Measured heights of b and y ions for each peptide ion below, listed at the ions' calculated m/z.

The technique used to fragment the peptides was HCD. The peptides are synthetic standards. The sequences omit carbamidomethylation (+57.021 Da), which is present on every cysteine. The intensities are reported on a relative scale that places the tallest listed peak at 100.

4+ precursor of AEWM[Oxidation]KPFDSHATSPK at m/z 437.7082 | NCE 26
147.113[7] "y1"
201.087[29] "b2"
244.166[8] "y2"
320.674[8] "y6++"
331.198[3] "y3"
362.845[4] "y10+++"
364.190[35] "y7++"
405.544[3] "y11+++"
432.245[6] "y4"
454.555[12] "y12+++"
503.282[20] "y5"
516.582[100] "y13+++"
543.764[44] "y10++"
559.596[11] "y14+++"
607.812[24] "y11++"
640.341[3] "y6"
681.330[10] "y12++"
727.373[4] "y7"
842.400[4] "y8"
989.469[3] "y9"
1086.521[8] "y10"

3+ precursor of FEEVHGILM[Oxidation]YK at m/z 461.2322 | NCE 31
147.113[38] "y1"
277.118[21] "b2"
310.176[27] "y2"
321.648[4] "b5++"
406.161[6] "b3"
439.234[100] "y7++"
457.212[14] "y3"
488.768[21] "y8++"
553.289[19] "y9++"
570.296[19] "y4"
617.810[46] "y10++"
683.380[8] "y5"
740.401[61] "y6"
877.460[24] "y7"
976.528[4] "y8"

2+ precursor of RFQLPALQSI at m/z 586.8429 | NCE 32
132.102[18] "y1"
219.134[44] "y2"
321.690[9] "b5++"
347.193[6] "y3"
357.208[7] "b6++"
413.750[4] "b7++"
432.235[10] "b3"
521.296[5] "b9++"
545.319[43] "b4"
628.366[8] "y6"
642.372[2] "b5"
713.409[100] "b6"
826.493[81] "b7"
954.552[58] "b8"
1041.584[8] "b9"

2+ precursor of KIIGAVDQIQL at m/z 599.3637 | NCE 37
132.102[23] "y1"
242.186[8] "b2"
260.160[33] "y2"
349.216[6] "b7++"
355.270[25] "b3"
373.245[3] "y3"
412.292[5] "b4"
413.245[3] "b8++"
483.329[45] "b5"
582.397[52] "b6"
697.424[47] "b7"
825.483[100] "b8"
938.567[23] "b9"
1066.625[3] "b10"

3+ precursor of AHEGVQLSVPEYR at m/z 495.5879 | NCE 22
282.642[36] "y4++"
311.651[8] "b6++"
332.177[3] "y5++"
338.182[6] "y2"
368.193[7] "b7++"
411.709[11] "b8++"
461.243[2] "b9++"
467.225[2] "y3"
494.236[6] "b5"
496.264[18] "y8++"
564.278[100] "y4"
622.294[17] "b6"
663.346[10] "y5"
735.378[7] "b7"
750.378[15] "y6"
822.410[10] "b8"
863.462[5] "y7"
921.479[5] "b9"

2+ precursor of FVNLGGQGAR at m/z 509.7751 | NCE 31
175.119[4] "y1"
247.144[24] "b2"
303.178[4] "y3"
329.685[1] "y7++"
361.187[29] "b3"
431.236[2] "y4"
474.271[2] "b4"
488.258[12] "y5"
545.279[81] "y6"
658.363[28] "y7"
772.406[100] "y8"
773.394[24] "b8"
871.474[6] "y9"

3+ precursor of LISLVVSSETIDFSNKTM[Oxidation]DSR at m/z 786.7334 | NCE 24
227.175[24] "b2"
262.151[6] "y2"
314.207[9] "b3"
427.292[6] "b4"
526.360[12] "b5"
625.428[3] "b6"
780.354[9] "y13++"
823.870[15] "y14++"
867.399[45] "y7"
916.920[73] "y16++"
966.454[45] "y17++"
1022.996[15] "y18++"
1066.512[100] "y19++"

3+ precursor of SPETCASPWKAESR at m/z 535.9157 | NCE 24
185.092[24] "b2"
262.151[4] "y2"
295.666[3] "y5++"
314.135[14] "b3"
415.182[7] "b4"
437.233[18] "y7++"
462.231[17] "y4"
480.749[14] "y8++"
516.267[18] "y9++"
590.326[7] "y5"
596.282[35] "y10++"
646.250[3] "b6"
646.806[80] "y11++"
711.328[100] "y12++"
733.282[4] "b7"
759.854[11] "y13++"
873.458[6] "y7"
1016.414[3] "b9"

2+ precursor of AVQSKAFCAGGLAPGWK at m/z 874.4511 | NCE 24
147.113[6] "y1"
171.113[5] "b2"
299.171[18] "b3"
333.192[5] "y2"
386.203[13] "b4"
390.214[4] "y3"
487.266[100] "y4"
514.298[15] "b5"
558.303[21] "y5"
585.336[19] "b6"
681.853[8] "y13++"
725.369[20] "y14++"
728.409[4] "y7"
732.404[10] "b7"
785.430[16] "y8"
789.398[37] "y15++"
801.398[6] "b16++"
838.932[4] "y16++"
856.468[22] "y9"
892.435[9] "b8"
963.472[15] "b9"
1016.498[24] "y10"
1020.493[6] "b10"
1163.567[34] "y11"
1190.599[15] "b12"
1234.604[58] "y12"
1261.636[57] "b13"
1362.699[9] "y13"
1415.710[4] "b15"
1449.731[15] "y14"